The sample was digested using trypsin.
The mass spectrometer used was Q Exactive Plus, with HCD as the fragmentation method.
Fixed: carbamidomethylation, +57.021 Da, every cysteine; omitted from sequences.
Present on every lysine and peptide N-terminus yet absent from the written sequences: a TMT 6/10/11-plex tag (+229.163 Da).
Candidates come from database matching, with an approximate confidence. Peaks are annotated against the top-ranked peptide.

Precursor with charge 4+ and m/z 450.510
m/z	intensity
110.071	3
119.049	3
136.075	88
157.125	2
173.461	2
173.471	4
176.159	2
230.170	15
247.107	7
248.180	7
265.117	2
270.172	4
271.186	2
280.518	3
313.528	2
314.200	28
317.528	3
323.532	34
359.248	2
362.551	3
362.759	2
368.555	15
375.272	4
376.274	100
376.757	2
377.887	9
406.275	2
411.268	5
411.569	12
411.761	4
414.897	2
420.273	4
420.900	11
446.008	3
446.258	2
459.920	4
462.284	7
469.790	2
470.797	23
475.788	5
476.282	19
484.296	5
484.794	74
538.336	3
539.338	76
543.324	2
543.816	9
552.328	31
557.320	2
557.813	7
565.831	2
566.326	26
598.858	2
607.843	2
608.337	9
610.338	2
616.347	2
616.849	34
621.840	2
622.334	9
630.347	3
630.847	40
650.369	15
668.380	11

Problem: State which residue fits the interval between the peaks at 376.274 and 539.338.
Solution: The interval measures 163.064 and matches tyrosine (Y), residue mass 163.063.

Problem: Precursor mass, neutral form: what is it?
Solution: Computed: 1798.011 Da. Method: (m/z − 1.00728) × 4.

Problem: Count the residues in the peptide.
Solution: Number of residues: 10.

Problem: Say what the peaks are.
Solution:
136.08 → imm Y
230.17 → whole tag
270.17 → y2^2
280.52 → b5^3
323.53 → b6^3
359.25 → y1-NH3
376.27 → y1
376.76 → b4^2
377.89 → b7^3
411.27 → b5-H2O^2
411.76 → b5-NH3^2
420.27 → b5^2
420.90 → b8^3
446.01 → precursor-H2O^4
446.26 → precursor-NH3^4
475.79 → b6-H2O^2
476.28 → b6-NH3^2
484.79 → b6^2
539.34 → y2
557.32 → b7-H2O^2
557.81 → b7-NH3^2
566.33 → b7^2
621.84 → b8-H2O^2
622.33 → b8-NH3^2
630.85 → b8^2
650.37 → y3-H2O
668.38 → y3

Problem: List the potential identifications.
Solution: RRPLSEYEYK (0.95)

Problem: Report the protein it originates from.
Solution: Glutamate dehydrogenase (CTHT_0027970, G0S7F6, Chaetomium thermophilum), residues 278 to 287.

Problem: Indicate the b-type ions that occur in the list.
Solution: b4, b5, b6, b7 and b8.

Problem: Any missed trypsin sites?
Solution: Missed cleavage count: 1; located after R1.

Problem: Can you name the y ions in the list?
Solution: y1, y2 and y3.